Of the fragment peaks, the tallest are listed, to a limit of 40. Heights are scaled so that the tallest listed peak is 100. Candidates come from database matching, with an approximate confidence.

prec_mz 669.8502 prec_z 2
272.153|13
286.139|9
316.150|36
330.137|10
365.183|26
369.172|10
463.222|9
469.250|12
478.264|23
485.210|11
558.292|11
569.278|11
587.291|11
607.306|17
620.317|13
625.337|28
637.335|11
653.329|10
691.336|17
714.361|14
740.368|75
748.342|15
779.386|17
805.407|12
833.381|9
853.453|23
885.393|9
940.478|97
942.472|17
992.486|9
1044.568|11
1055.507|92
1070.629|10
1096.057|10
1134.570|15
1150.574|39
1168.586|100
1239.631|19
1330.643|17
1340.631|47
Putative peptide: VALDSLDFLMSK - high
Chemical formula: C60H99N13O19S
Monoisotopic mass: 1337.6901 Da
Explained intensity: 62%
Backbone bonds with an ion: 9 of 11
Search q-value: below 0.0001
Observed mass: 1337.686 Da
Order taken from the database: M10-K12
Peaks accounted for: 365.183 y3; 478.264 y4; 625.337 y5; 740.368 y6; 853.453 y7; 940.478 y8; 1055.507 y9; 1168.586 y10; 1239.631 y11; 620.317 y11^2+; 714.361 b7; 1150.574 y10-H2O; 316.150 internal-LDS

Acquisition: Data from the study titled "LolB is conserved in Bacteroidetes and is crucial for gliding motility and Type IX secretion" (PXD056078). The biological material was derived from Flavobacterium johnsoniae. The protease used was trypsin. Analysis was carried out on timsTOF Pro.